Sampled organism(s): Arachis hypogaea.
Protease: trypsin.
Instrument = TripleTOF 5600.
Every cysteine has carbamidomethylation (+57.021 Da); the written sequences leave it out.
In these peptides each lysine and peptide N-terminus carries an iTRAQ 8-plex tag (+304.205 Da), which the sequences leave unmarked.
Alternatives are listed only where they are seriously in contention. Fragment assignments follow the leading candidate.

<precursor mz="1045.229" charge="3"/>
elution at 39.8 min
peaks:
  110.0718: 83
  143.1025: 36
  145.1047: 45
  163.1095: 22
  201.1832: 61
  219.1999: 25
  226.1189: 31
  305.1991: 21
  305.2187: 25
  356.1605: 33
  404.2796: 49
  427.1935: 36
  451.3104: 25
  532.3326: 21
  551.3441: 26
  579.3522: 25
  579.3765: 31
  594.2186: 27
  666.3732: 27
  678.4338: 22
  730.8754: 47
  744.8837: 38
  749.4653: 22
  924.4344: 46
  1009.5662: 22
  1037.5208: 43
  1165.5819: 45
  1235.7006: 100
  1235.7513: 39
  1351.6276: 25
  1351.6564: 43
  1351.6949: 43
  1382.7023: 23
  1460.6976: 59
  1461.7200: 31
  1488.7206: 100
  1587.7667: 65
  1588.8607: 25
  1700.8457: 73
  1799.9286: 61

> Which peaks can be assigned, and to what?
451.31 -> y1 +K, 579.38 -> y3 +AG, 678.43 -> y4 +V, 749.47 -> y5 +A, 1235.70 -> y9, 404.28 -> b1 +V, 551.34 -> b2 +F, 666.37 -> b3 +D, 924.43 -> b5 +EE, 1037.52 -> b6 +L, 1165.58 -> b7 +Q, 1351.66 -> b9 +EG, 1488.72 -> b10 +H, 1587.77 -> b11 +V, 1700.85 -> b12 +L, 1799.93 -> b13 +V, 110.07 -> imm H

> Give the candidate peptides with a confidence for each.
VFDEELQEGHVLVVPQNFAVAGK - almost certain

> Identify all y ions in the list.
y1, y3, y4, y5 and y9.

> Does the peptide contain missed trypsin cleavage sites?
The peptide contains none.

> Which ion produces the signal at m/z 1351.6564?
Assignment for m/z 1351.6564: b9, i.e. the first 9 residues (VFDEELQEG), charge 1+.